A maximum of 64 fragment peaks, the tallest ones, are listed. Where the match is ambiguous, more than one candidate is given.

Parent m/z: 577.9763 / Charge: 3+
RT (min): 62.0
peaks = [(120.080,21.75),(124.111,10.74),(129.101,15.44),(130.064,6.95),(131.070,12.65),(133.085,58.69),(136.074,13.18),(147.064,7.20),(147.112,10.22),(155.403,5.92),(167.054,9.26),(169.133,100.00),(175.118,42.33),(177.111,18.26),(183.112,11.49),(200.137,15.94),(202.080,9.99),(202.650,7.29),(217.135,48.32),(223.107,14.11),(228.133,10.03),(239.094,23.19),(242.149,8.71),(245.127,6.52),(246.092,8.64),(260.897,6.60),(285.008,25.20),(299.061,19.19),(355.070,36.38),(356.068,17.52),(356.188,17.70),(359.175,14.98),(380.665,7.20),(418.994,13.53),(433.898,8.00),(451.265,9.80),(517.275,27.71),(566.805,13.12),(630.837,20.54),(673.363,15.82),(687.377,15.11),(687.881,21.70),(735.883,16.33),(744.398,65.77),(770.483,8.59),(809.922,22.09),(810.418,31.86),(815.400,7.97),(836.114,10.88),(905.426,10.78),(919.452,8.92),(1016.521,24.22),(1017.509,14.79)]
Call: LMNLQVPERAEYLR
Assignment confidence: 99%
Calculated monoisotopic mass: 1730.9138 Da | Share of listed intensity explained: 40% | Bond coverage: 8 of 13 | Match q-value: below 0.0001 | Protein match: NADH-quinone oxidoreductase subunit D (nuoD, A0A0K2G6W7) | Stretches of unproven order: P7-E11, Y12-L13
Ions assigned: imm. Y 136.074 | y1 175.118 | a2 217.135 | b2 245.127 | b3 359.175 | y3 451.265 | y8(2+) 517.275 | y9(2+) 566.805 | y10(2+) 630.837 | y11(2+) 687.377 | y11(2+) iso1 687.881 | y12-NH3(2+) 735.883 | y12(2+) 744.398 | y13(2+) 809.922 | y13(2+) iso1 810.418 | y7-NH3 919.452 | y8-NH3 1016.521

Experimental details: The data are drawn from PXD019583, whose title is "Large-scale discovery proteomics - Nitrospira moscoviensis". Sample organism: Nitrospira moscoviensis. Experimental condition: run type: fraction series; strain: M-1; genome: NZ_CP011801.1; material: cells; medium: NOB mineral salts medium with nitrite; setting: membrane bioreactor, steady state; extract: soluble protein fraction, high pH reversed-phase fractionated; fraction: high pH fraction 8. Enzymatic digestion was performed using trypsin. The data come from Q Exactive.